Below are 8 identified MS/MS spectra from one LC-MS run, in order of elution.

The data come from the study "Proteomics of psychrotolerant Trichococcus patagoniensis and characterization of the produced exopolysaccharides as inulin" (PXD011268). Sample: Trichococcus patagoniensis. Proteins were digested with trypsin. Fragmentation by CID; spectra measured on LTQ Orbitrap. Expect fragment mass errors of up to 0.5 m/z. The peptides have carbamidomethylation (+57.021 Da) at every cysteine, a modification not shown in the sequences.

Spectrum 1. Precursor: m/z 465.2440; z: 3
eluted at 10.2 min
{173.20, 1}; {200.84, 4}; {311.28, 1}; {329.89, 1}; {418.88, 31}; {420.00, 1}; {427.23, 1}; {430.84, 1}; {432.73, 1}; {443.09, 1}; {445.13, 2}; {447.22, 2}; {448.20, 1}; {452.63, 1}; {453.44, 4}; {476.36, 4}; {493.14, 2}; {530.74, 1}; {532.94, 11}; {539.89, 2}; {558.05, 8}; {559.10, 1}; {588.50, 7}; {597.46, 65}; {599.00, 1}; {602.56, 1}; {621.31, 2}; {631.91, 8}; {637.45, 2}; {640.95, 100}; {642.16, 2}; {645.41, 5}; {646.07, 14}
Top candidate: ISELDSKQSSATK
Match confidence: 99%
Other contenders: none
Explained intensity: 83% | Cleavages seen: 8 of 12 | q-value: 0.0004 | Observed mass: 1392.710 Da
Fragment ions: 493.14 -> y5; 621.31 -> y6; 418.88 -> y8++; 476.36 -> y9++; 532.94 -> y10++; 597.46 -> y11++; 640.95 -> y12++; 200.84 -> b2; 558.05 -> b5; 645.41 -> b6; 631.91 -> y12-H2O++; 559.10 -> b5 M+1

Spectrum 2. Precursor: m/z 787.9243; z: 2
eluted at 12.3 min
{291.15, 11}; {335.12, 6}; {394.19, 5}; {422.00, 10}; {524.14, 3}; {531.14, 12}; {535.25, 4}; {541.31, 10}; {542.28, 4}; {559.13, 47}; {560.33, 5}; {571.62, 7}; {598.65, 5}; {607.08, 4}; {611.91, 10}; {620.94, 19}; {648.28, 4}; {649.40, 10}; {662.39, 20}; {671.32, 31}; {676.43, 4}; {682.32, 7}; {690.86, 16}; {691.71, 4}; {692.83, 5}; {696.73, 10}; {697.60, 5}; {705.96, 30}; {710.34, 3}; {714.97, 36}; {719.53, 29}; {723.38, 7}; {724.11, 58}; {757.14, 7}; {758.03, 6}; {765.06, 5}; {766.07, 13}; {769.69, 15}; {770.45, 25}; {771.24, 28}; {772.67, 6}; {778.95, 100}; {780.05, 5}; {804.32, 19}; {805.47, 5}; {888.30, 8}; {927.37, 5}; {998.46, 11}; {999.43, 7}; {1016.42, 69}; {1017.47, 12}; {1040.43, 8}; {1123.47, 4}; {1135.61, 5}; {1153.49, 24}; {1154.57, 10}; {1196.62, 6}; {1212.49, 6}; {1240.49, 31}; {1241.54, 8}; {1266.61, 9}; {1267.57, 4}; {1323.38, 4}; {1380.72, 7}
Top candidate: HGNLHPDRITVTSK
Match confidence: 99%
Other contenders: none
Explained intensity: 64% | Cleavages seen: 11 of 13 | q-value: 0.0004 | Observed mass: 1573.834 Da
Fragment ions: 335.12 -> y3; 535.25 -> y5; 648.28 -> y6; 804.32 -> y7; 1016.42 -> y9; 1153.49 -> y10; 1266.61 -> y11; 1380.72 -> y12; 690.86 -> y12++; 719.53 -> y13++; 422.00 -> b4; 559.13 -> b5; 771.24 -> b7; 927.37 -> b8; 1040.43 -> b9; 1240.49 -> b11; 620.94 -> b11++; 671.32 -> b12++; 714.97 -> b13++; 998.46 -> y9-H2O; 1135.61 -> y10-H2O; 1123.47 -> b10-H2O; 531.14 -> a5; 1212.49 -> a11; 778.95 -> prec-H2O++; 560.33 -> b5 M+1; 805.47 -> y7 M+1; 1017.47 -> y9 M+1; 1154.57 -> y10 M+1; 1241.54 -> b11 M+1; 1267.57 -> y11 M+1

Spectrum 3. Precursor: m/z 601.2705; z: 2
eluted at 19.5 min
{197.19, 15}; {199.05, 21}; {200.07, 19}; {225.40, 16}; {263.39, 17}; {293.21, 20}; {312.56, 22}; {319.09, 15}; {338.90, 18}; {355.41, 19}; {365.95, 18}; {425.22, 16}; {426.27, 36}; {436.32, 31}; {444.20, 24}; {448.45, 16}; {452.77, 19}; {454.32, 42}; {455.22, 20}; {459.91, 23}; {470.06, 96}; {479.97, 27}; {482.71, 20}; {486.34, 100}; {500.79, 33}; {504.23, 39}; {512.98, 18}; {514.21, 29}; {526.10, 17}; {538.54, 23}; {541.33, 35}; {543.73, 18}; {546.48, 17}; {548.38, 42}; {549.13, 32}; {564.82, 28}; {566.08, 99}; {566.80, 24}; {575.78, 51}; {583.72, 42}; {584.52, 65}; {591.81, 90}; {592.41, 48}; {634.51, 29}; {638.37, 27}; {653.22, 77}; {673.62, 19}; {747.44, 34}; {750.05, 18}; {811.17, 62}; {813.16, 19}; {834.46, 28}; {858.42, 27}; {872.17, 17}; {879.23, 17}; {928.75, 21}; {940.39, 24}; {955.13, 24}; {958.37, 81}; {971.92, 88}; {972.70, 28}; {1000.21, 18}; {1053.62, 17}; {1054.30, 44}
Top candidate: FDQSASPMYR
Match confidence: 99%
Other contenders: none
Explained intensity: 22% | Cleavages seen: 5 of 9 | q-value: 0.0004 | Observed mass: 1200.526 Da
Fragment ions: 566.08 -> y4; 653.22 -> y5; 811.17 -> y7; 470.06 -> y8++; 1054.30 -> y9; 591.81 -> prec-H2O++

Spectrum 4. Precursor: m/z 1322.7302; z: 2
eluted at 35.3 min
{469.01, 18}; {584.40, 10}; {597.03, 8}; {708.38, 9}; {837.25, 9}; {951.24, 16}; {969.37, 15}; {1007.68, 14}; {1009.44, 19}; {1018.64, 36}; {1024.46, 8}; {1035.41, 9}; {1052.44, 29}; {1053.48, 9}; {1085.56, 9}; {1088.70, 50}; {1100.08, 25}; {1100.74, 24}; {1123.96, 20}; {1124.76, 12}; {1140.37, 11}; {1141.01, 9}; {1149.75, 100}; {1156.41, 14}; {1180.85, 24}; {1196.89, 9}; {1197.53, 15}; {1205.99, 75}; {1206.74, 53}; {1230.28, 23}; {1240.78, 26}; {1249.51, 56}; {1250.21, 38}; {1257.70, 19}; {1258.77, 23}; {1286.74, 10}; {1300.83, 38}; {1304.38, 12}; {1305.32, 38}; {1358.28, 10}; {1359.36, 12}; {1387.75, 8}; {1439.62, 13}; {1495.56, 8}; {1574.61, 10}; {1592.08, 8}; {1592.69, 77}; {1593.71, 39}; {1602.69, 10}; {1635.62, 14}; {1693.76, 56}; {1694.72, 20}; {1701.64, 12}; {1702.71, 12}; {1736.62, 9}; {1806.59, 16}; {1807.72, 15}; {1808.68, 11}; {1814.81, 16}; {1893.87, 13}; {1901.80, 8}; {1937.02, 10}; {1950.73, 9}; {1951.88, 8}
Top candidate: GQVLAKPGSITPHTTFTAEVYVLSK
Match confidence: 99%
Other contenders: none
Explained intensity: 62% | Cleavages seen: 21 of 24 | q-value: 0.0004 | Observed mass: 2643.446 Da
Fragment ions: 708.38 -> y6; 837.25 -> y7; 1009.44 -> y9; 1156.41 -> y10; 1257.70 -> y11; 1495.56 -> y13; 1592.69 -> y14; 1693.76 -> y15; 1893.87 -> y17; 1950.73 -> y18; 1088.70 -> y20++; 1123.96 -> y21++; 1180.85 -> y22++; 1230.28 -> y23++; 469.01 -> b5; 597.03 -> b6; 951.24 -> b10; 1052.44 -> b11; 1286.74 -> b13; 1387.75 -> b14; 1635.62 -> b16; 1736.62 -> b17; 1937.02 -> b19; 1018.64 -> b20++; 1100.08 -> b21++; 1205.99 -> b23++; 1249.51 -> b24++; 1035.41 -> b11-NH3; 1149.75 -> b12 or b22++; 1053.48 -> b11 M+1; 1593.71 -> y14 M+1; 1694.72 -> y15 M+1; 1951.88 -> y18 M+1

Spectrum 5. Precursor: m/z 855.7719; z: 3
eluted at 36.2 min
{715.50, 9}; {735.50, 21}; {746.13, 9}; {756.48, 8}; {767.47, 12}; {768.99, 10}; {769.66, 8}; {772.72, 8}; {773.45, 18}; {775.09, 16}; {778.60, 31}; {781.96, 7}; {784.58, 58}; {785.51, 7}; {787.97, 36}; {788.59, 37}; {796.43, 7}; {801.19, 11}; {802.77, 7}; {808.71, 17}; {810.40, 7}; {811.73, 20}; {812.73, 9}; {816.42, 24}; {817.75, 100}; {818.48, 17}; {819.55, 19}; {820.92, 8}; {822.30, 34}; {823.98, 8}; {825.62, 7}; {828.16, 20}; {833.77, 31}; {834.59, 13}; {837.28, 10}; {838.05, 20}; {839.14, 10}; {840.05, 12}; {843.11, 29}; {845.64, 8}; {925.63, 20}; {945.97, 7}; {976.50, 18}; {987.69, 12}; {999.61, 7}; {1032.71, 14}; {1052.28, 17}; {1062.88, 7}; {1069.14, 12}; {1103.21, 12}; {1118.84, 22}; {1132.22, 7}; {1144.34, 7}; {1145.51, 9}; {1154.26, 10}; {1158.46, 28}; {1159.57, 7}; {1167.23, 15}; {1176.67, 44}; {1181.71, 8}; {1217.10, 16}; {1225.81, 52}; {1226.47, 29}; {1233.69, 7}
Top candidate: AADATALPAGGALAVDRDNFSAYVTK
Match confidence: 90%
Other contenders: none
Explained intensity: 2% | Cleavages seen: 1 of 25 | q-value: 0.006 | Observed mass: 2564.294 Da
Fragment ions: 976.50 -> y19++

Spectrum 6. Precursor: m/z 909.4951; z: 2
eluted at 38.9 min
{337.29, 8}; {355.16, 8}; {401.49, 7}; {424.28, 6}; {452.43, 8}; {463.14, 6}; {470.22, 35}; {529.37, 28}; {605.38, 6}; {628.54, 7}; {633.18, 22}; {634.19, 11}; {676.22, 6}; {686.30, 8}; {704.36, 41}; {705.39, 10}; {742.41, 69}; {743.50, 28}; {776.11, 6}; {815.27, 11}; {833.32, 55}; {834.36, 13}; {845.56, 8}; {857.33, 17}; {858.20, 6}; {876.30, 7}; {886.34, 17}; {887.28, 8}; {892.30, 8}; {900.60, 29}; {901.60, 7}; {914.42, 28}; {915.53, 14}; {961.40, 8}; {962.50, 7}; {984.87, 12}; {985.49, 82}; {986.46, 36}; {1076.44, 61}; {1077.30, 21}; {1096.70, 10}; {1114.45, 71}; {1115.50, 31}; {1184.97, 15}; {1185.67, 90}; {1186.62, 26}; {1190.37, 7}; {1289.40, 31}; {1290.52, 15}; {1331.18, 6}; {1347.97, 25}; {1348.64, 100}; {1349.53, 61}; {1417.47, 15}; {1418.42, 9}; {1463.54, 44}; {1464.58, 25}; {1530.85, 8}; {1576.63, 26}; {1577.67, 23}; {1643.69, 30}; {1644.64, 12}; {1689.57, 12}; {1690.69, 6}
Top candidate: KLLDYAEAGDNVGALLR
Match confidence: 99%
Other contenders: none
Explained intensity: 86% | Cleavages seen: 15 of 16 | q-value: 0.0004 | Observed mass: 1816.976 Da
Fragment ions: 529.37 -> y5; 742.41 -> y7; 857.33 -> y8; 914.42 -> y9; 985.49 -> y10; 1114.45 -> y11; 1185.67 -> y12; 1348.64 -> y13; 1463.54 -> y14; 1576.63 -> y15; 845.56 -> y16++; 355.16 -> b3; 470.22 -> b4; 633.18 -> b5; 704.36 -> b6; 833.32 -> b7; 961.40 -> b9; 1076.44 -> b10; 1190.37 -> b11; 1417.47 -> b14; 1530.85 -> b15; 1643.69 -> b16; 337.29 -> b3-H2O; 686.30 -> b6-H2O; 815.27 -> b7-H2O; 886.34 -> b8-H2O; 605.38 -> a5; 676.22 -> a6; 900.60 -> prec-H2O++; 634.19 -> b5 M+1; 705.39 -> b6 M+1; 743.50 -> y7 M+1; 834.36 -> b7 M+1; 858.20 -> y8 M+1; 915.53 -> y9 M+1; 986.46 -> y10 M+1; 1077.30 -> b10 M+1; 1115.50 -> y11 M+1; 1186.62 -> y12 M+1; 1349.53 -> y13 M+1; 1418.42 -> b14 M+1; 1464.58 -> y14 M+1; 1577.67 -> y15 M+1; 1644.64 -> b16 M+1

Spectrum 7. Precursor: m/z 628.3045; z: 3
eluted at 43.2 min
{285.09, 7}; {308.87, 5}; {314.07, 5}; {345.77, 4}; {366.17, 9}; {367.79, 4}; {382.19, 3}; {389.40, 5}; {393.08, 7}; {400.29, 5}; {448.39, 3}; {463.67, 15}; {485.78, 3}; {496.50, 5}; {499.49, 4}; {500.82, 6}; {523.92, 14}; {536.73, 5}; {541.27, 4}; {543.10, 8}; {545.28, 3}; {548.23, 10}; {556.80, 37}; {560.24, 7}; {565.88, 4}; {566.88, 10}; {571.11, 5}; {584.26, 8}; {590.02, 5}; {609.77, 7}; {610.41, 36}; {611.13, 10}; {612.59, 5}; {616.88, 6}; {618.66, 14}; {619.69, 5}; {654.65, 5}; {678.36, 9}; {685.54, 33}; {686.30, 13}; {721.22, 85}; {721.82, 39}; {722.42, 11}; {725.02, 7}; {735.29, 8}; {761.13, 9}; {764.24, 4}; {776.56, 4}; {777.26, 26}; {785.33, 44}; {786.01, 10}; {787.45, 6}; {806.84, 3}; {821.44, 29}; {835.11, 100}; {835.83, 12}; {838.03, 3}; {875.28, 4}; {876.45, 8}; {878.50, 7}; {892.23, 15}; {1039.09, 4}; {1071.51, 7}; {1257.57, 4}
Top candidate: VDVQALDADFYAFSGHK
Match confidence: 90%
Other contenders: none
Explained intensity: 43% | Cleavages seen: 7 of 16 | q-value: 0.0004 | Observed mass: 1881.892 Da
Fragment ions: 1071.51 -> y9; 1257.57 -> y11; 685.54 -> y12++; 721.22 -> y13++; 785.33 -> y14++; 523.92 -> y14+++; 835.11 -> y15++; 892.23 -> y16++; 314.07 -> b3; 610.41 -> b11-H2O++

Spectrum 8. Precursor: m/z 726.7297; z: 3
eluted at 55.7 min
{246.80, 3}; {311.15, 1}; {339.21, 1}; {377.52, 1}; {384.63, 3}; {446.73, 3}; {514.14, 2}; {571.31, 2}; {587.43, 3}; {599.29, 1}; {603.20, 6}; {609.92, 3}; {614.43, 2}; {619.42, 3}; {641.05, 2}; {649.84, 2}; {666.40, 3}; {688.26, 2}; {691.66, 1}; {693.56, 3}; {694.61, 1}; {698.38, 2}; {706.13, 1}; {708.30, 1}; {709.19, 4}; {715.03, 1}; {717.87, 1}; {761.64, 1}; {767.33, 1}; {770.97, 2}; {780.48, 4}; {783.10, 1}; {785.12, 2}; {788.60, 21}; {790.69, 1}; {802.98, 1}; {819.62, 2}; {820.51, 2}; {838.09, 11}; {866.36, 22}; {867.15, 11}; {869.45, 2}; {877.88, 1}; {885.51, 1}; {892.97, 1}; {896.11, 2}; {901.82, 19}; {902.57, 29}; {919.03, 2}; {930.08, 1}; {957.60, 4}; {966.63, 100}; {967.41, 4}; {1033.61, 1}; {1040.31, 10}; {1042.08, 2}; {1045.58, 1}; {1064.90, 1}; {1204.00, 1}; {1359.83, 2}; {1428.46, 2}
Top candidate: VFEAGVTVEEVAKSISNSLAK
Match confidence: 90%
Other contenders: none
Explained intensity: 62% | Cleavages seen: 8 of 20 | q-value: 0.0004 | Observed mass: 2177.167 Da
Fragment ions: 619.42 -> y6; 788.60 -> y15++; 838.09 -> y16++; 866.36 -> y17++; 901.82 -> y18++; 966.63 -> y19++; 1040.31 -> y20++; 246.80 -> b2; 603.20 -> b6; 1359.83 -> b13; 780.48 -> b15++; 957.60 -> y19-H2O++